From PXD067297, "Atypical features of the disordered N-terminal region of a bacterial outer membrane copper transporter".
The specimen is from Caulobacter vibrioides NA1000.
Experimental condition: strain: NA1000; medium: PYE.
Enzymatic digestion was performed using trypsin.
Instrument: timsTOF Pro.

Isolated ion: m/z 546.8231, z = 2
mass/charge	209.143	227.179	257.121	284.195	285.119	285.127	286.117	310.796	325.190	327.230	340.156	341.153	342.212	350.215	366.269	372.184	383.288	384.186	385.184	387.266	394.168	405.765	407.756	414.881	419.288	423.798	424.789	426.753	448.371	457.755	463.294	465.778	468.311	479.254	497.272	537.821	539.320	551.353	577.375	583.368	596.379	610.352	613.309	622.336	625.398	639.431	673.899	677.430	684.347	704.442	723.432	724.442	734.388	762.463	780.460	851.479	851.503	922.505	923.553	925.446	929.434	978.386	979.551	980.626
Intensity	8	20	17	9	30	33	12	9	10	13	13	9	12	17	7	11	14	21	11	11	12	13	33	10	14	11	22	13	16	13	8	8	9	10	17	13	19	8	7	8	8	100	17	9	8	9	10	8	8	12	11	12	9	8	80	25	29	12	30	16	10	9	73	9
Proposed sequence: LGAAGLLIVHE 99%
Mods: none | Chemical formula: C50H85N13O14 | Explained intensity: 38% | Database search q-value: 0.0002 | Observed mass: 1091.632 Da | Peptide ends: one end was not made by the enzyme | Order taken from the database: G2-A3, H10-E11
Peak assignments:
m/z 284.195: internal GLL
m/z 285.119: y2
m/z 384.186: y3
m/z 479.254: y4-H2O
m/z 497.272: y4
m/z 537.821: precursor-H2O^2
m/z 596.379: b7
m/z 610.352: y5
m/z 723.432: y6
m/z 762.463: y7-H2O
m/z 780.460: y7
m/z 851.503: y8
m/z 979.551: y10